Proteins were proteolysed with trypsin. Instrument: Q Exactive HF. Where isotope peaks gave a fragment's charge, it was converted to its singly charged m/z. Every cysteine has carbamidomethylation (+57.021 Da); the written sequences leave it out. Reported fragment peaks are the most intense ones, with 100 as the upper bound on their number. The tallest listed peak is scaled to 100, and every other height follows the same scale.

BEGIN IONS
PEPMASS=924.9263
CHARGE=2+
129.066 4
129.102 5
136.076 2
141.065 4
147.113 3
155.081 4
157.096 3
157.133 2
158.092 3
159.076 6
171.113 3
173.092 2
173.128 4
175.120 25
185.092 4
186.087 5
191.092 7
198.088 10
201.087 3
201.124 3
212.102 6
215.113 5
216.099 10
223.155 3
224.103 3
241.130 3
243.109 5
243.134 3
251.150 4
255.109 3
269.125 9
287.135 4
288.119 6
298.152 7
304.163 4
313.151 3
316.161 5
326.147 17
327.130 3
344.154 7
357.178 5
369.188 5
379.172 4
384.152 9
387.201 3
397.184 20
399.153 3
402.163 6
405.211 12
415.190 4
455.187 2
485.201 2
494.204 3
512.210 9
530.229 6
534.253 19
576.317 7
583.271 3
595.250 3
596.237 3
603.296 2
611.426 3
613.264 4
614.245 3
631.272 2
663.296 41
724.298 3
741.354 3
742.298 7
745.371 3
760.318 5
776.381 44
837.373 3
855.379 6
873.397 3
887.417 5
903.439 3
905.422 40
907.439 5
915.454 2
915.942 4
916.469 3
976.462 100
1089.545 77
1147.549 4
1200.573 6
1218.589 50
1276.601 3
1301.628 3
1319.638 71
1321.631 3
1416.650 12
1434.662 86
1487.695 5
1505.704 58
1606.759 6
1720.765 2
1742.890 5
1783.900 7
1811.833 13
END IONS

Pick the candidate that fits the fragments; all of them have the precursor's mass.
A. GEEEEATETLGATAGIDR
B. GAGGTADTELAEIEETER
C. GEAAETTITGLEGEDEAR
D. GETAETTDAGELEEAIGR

The answer is B. b and y ions with a match: 1 for A, 23 for B, 1 for C and 3 for D.

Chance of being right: 99%
Annotation:
| m/z | ion |
|---|---|
| 129.066 | b2 |
| 141.065 | int(GT-18) |
| 155.081 | int(TA-18) |
| 158.092 | a3 |
| 159.076 | int(GT) |
| 173.092 | int(TA) |
| 175.120 | y1 |
| 186.087 | b3 |
| 198.088 | int(GGT-18) |
| 201.087 | int(AE) |
| 215.113 | a4 |
| 216.099 | int(GGT) |
| 243.109 | b4 |
| 243.134 | int(EL) |
| 287.135 | y2-17 |
| 288.119 | int(TAD) |
| 304.163 | y2 |
| 316.161 | a5 |
| 326.147 | b5-18 |
| 344.154 | b5 |
| 387.201 | y3-18 |
| 397.184 | b6-18 |
| 405.211 | y3 |
| 415.190 | b6 |
| 512.210 | b7-18 |
| 530.229 | b7 |
| 534.253 | y4 |
| 613.264 | b8-18 |
| 631.272 | b8 |
| 663.296 | y5 |
| 742.298 | b9-18 |
| 760.318 | b9 |
| 776.381 | y6 |
| 855.379 | b10-18 |
| 873.397 | b10 |
| 887.417 | y7-18 |
| 905.422 | y7 |
| 976.462 | y8 |
| 1089.545 | y9 |
| 1200.573 | y10-18 |
| 1218.589 | y10 |
| 1301.628 | y11-18 |
| 1319.638 | y11 |
| 1416.650 | y12-18 |
| 1434.662 | y12 |
| 1487.695 | y13-18 |
| 1505.704 | y13 |
| 1606.759 | y14 |